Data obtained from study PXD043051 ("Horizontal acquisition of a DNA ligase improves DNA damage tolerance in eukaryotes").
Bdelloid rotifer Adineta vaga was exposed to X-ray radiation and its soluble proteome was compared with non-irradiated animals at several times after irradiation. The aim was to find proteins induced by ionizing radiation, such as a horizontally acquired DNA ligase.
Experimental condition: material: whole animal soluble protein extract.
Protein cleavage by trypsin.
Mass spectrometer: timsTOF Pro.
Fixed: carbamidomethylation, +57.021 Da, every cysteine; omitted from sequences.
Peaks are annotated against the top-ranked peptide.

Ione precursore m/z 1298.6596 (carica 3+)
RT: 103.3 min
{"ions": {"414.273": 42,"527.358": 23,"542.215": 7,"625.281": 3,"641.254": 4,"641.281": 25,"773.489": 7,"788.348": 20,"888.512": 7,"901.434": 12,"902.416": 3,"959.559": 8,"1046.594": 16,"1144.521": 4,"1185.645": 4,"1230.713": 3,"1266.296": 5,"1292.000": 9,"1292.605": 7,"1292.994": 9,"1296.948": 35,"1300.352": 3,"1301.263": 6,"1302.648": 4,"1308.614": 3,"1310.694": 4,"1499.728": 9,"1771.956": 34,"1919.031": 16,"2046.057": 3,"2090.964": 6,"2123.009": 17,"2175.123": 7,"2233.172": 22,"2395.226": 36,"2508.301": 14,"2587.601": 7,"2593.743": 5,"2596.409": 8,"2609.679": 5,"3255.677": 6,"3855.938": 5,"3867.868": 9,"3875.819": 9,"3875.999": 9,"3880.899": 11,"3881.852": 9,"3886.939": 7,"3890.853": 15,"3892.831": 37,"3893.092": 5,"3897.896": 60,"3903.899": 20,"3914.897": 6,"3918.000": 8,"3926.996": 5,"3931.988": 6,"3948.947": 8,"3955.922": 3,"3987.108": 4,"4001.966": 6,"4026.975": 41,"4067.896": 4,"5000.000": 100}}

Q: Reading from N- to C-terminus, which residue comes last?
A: Lysine [K].

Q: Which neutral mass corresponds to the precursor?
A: Applying (m/z − 1.00728) × 3 yields 3892.957 Da.

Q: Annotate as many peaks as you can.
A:
y4: 414.273
y5: 527.358
y7: 773.489
y9: 959.559
y10: 1046.594
y12: 1230.713
y17: 1771.956
y18: 1919.031
y22: 2395.226
y23: 2508.301
b5: 542.215
b6: 641.281
b7: 788.348
b8: 901.434
b10: 1144.521
b13: 1499.728
b18: 2123.009

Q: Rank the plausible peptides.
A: DDDPVVFLENELIYGQQFPISDEALSADFVLPIGK (99%)

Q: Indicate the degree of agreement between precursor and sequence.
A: A theoretical m/z of 1298.6506 puts the error at +7.0 ppm.

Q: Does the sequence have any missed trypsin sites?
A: Zero.

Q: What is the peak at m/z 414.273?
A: The peak at m/z 414.273 belongs to y4, i.e. the last 4 residues (PIGK), charge 1+.

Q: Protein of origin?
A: Pyruvate dehydrogenase E1 component subunit beta (EDS130_LOCUS19250, A0A814N0G4, Adineta ricciae), residues 221 to 255; number of other genes with the same peptide: 1.